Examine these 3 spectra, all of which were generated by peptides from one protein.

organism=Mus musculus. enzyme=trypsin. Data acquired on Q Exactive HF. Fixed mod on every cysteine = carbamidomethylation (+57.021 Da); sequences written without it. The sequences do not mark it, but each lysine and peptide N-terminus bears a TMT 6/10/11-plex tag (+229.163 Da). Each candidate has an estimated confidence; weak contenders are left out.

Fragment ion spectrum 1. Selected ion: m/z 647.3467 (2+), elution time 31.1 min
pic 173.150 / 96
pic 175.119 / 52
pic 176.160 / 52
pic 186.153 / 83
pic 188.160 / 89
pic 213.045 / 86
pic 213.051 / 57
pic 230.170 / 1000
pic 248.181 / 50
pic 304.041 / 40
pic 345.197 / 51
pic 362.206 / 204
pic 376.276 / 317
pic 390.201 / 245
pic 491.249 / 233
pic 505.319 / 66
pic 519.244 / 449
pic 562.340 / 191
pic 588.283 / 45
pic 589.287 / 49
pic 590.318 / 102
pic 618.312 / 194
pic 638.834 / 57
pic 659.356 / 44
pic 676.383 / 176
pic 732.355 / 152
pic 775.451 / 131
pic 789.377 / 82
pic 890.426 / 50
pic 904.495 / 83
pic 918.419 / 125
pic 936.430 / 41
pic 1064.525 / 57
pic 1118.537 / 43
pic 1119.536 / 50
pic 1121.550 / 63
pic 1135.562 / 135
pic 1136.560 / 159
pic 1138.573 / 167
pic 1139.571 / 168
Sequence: CEVNGEK
Posterior probability: 99%
Peak labels: 376.276 y1 | 505.319 y2 | 562.340 y3 | 676.383 y4 | 775.451 y5 | 904.495 y6 | 390.201 b1 | 519.244 b2 | 618.312 b3 | 732.355 b4 | 789.377 b5 | 918.419 b6 | 659.356 y4-NH3 | 362.206 a1 | 491.249 a2 | 590.318 a3 | 890.426 a6 | 638.834 precursor-NH3++ | 230.170 whole tag

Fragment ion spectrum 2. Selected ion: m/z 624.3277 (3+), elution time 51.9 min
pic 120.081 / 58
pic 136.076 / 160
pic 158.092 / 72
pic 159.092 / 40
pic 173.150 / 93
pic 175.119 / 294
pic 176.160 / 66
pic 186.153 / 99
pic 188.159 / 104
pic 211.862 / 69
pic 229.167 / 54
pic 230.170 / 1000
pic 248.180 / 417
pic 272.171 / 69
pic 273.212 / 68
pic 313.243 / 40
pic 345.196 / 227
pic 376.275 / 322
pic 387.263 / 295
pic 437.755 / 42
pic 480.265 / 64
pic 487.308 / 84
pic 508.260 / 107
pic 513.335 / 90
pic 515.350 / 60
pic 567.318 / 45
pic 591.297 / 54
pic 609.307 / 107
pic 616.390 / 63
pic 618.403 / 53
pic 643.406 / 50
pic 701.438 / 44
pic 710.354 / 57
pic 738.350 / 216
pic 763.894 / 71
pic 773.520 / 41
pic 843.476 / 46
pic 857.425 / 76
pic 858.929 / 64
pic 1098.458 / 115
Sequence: DYTEMNDLQKR
Posterior probability: 99%
Peak labels: 175.119 y1 | 773.520 y4 | 387.263 y4++ | 567.318 y7++ | 763.894 y10++ | 345.196 b1 | 508.260 b2 | 609.307 b3 | 738.350 b4 | 1098.458 b7 | 158.092 y1-NH3 | 515.350 y2-NH3 | 643.406 y3-NH3 | 591.297 b3-H2O | 480.265 a2 | 710.354 a4 | 136.076 Y immonium | 230.170 whole tag

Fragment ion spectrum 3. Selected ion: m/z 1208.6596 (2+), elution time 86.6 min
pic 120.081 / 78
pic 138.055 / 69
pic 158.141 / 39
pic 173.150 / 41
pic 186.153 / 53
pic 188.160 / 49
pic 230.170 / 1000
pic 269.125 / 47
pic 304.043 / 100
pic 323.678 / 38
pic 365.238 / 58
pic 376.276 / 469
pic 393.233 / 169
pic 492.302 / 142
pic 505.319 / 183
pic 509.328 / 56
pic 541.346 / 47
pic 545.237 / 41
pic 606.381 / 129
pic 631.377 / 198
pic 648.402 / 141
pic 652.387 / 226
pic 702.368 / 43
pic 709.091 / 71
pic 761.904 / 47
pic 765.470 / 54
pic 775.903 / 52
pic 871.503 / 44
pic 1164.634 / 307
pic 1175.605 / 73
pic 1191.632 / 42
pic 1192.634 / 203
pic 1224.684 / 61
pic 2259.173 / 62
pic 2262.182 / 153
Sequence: YVRPGGGFEPNFTLFEK
Posterior probability: 99%
Peak labels: 376.276 y1 | 505.319 y2 | 652.387 y3 | 765.470 y4 | 1224.684 y8 | 393.233 b1 | 492.302 b2 | 648.402 b3 | 1192.634 b9 | 702.368 b11++ | 775.903 b12++ | 631.377 b3-NH3 | 1175.605 b9-NH3 | 365.238 a1 | 1164.634 a9 | 269.125 internal-PGGG | 545.237 internal-PGGGFE | 120.081 F immonium | 230.170 whole tag

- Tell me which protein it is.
  Glutathione peroxidase 1 (Gpx1, P11352).

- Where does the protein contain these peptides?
  DYTEMNDLQKR (53-63), YVRPGGGFEPNFTLFEK (96-112), CEVNGEK (113-119).

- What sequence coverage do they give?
  They cover 17% of the protein, 35 of its 201 residues.